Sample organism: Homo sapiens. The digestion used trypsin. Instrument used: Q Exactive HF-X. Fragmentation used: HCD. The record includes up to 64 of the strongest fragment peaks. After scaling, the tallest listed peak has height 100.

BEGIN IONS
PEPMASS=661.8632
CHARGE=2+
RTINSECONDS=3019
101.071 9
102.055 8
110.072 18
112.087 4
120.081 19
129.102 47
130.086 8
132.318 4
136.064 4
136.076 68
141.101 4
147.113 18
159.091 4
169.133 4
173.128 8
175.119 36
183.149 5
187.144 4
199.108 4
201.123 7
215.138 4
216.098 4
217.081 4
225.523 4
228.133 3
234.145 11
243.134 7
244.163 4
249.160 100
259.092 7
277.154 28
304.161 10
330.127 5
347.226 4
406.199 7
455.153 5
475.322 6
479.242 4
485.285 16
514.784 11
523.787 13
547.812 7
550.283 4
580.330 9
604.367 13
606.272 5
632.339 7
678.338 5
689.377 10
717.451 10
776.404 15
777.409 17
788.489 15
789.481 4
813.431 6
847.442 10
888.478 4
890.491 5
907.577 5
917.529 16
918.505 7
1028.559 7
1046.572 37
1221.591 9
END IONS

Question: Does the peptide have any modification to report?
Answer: The answer is no.

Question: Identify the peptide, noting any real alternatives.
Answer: YIEEAIEKLSK (near certain)

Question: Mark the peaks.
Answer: 147.113: y1+ | 234.145: y2+ | 347.226: y3+ | 475.322: y4+ | 604.367: y5+ | 717.451: y6+ | 788.489: y7+ | 917.529: y8+ | 1046.572: y9+ | 523.787: y9++ | 580.330: y10++ | 277.154: b2+ | 406.199: b3+ | 606.272: b5+ | 129.102: y1-H2O+ | 130.086: y1-NH3+ | 1028.559: y9-H2O+ | 514.784: y9-H2O++ | 249.160: a2+ | 173.128: internal-LS-CO | 201.123: internal-LS | 215.138: internal-IE-CO | 243.134: internal-IE | 259.092: internal-EE | 330.127: internal-EEA | 102.055: imm(E) | 136.076: imm(Y)
Probable co-eluting peptide: KKPAGPSVSELIVQAASSSK (3+, m/z 662.04): 479.242: y5+ | 550.283: y6+ | 678.338: y7+ | 777.409: y8+ | 890.491: y9+